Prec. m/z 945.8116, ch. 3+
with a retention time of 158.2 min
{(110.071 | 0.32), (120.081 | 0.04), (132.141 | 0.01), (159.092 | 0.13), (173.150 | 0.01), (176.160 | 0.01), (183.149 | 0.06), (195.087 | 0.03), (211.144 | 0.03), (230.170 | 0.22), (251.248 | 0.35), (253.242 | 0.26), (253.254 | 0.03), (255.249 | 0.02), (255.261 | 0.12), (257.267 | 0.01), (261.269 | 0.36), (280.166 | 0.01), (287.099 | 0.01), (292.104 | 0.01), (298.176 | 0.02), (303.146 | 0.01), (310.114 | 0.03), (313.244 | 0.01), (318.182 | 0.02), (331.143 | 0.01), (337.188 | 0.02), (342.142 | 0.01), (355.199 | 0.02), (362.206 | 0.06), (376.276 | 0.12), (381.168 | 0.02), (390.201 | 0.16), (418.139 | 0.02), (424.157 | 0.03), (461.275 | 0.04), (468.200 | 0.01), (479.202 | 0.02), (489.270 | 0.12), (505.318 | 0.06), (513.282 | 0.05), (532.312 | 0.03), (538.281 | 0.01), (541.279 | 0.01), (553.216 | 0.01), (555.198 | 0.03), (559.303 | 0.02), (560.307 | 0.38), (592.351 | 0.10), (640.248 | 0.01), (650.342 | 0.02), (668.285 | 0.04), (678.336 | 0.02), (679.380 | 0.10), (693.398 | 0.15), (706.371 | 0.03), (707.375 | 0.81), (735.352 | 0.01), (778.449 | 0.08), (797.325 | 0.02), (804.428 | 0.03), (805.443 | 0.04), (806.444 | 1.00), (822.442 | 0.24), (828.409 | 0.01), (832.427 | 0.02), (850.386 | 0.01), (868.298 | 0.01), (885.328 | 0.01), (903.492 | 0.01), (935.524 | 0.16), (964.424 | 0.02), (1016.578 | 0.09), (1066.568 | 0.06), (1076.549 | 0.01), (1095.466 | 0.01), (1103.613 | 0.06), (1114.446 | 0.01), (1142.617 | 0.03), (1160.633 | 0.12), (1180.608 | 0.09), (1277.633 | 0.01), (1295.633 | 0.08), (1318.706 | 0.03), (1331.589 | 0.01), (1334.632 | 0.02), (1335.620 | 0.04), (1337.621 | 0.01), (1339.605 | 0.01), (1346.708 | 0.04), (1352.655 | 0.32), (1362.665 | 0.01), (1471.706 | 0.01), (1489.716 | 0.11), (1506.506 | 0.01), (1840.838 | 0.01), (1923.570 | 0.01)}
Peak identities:
mz,ion
806.444,b5
707.375,b4
560.307,b3
110.071,Imm-H
1352.655,y10
822.442,y5
230.170,intact tag
935.524,y6
390.201,b1
159.092,Imm-W
376.276,y1
489.270,b2
1160.633,b9
1489.716,y11
592.351,y3
679.380,y4
1180.608,y8
1016.578,b7
1295.633,y9
778.449,a5
1066.568,y7
505.318,y2
362.206,a1
1103.613,b8
183.149,internal PI-CO
461.275,a2
120.081,Imm-F
1346.708,b10
1335.620,y10-NH3
195.087,internal HG
211.144,internal PI
310.114,internal HGD
424.157,internal HGDN
804.428,y5-H2O
1142.617,b9-H2O
532.312,a3
298.176,internal PIS
678.336,internal PISGWH
355.199,internal PISG
318.182,internal VAF
381.168,internal GWH
418.139,internal GDNM
287.099,internal GDN
280.166,internal PIS-H2O
541.279,internal PISGW
903.492,b6
1277.633,y9-H2O
1471.706,y11-H2O
468.200,internal SGWH
828.409,b13^2+
Potential peptides:
1. [+229.1629]-C[+57.0215]VAFVPISGWHGDNMIE[+14.0157]SSEK[+229.1629] [strong]
Modifications: a TMT 6/10/11-plex tag on the N-terminus, carbamidomethylation on C1, methylation on E17 and a TMT 6/10/11-plex tag on K21; Elemental formula: C120[13C]8H197N29[15N]2O37S2; Monoisotopic mass: 2834.4137 Da; Matched intensity: 74%; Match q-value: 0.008; From protein: Elongation factor 1-alpha (EF1-alpha, Q6BD10); Residues: 187-207; Organism: Mytilus galloprovincialis; Observed mass: 2834.413 Da; Residues whose order the peaks leave open: none

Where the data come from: Taxonomy: Mytilus galloprovincialis. Experimental condition: run type: fraction series; material: gills; mixed conditions: control, solvent control (acetone) and TDCPP 10 µg/L at 7 and 28 days; extract: high pH reversed-phase peptide fraction; fraction: fraction 7. Enzyme used for proteolysis: trypsin. The data come from LTQ Orbitrap Elite.